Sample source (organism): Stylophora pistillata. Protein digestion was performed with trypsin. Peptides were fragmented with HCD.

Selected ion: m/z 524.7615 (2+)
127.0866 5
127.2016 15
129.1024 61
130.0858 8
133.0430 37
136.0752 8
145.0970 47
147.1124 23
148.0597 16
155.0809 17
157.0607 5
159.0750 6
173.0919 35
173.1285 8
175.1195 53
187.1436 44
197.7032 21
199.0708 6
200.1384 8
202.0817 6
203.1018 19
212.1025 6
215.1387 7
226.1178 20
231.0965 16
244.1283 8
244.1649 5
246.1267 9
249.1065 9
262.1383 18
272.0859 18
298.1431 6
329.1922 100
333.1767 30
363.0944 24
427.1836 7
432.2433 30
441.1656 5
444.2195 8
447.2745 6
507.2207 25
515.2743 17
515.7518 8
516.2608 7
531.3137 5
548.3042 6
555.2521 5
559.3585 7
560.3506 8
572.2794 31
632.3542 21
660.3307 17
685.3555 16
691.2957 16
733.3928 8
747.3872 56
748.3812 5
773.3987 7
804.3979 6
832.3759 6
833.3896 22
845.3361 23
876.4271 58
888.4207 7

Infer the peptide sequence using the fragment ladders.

The uncharged mass of the precursor at m/z 524.7615 (2+) is 1047.508 Da.

In the y series, reading runs from the C-terminus and begins at water plus a proton (19.018):
y1 147.1124: +128.0946 = K
y2 262.1383: +115.0259 = D
y3 333.1767: +71.0384 = A
y4 432.2433: +99.0666 = V
y5 531.3137: +99.0704 = V
y6 632.3542: +101.0405 = T
y7 747.3872: +115.0330 = D
y8 876.4271: +129.0399 = E
Subtract the last y ion from the whole peptide (MH+): 172.09 = possibly A + T

From these steps alone: [gap 172.09]EDTVVADK.

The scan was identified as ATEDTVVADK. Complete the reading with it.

- AT: calculated 172.085, observed 172.09
Its calculated mass is 1047.508 Da, and the precursor gives 1047.508.

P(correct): 99%
Fragment assignments: 147.11 -> y1 +K, 262.14 -> y2 +D, 333.18 -> y3 +A, 432.24 -> y4 +V, 531.31 -> y5 +V, 632.35 -> y6 +T, 747.39 -> y7 +D, 876.43 -> y8 +E, 173.09 -> b2 +AT, 129.10 -> y1-H2O, 130.09 -> y1-NH3, 244.13 -> y2-H2O, 155.08 -> b2-H2O, 145.10 -> a2, 515.75 -> precursor-H2O(2+)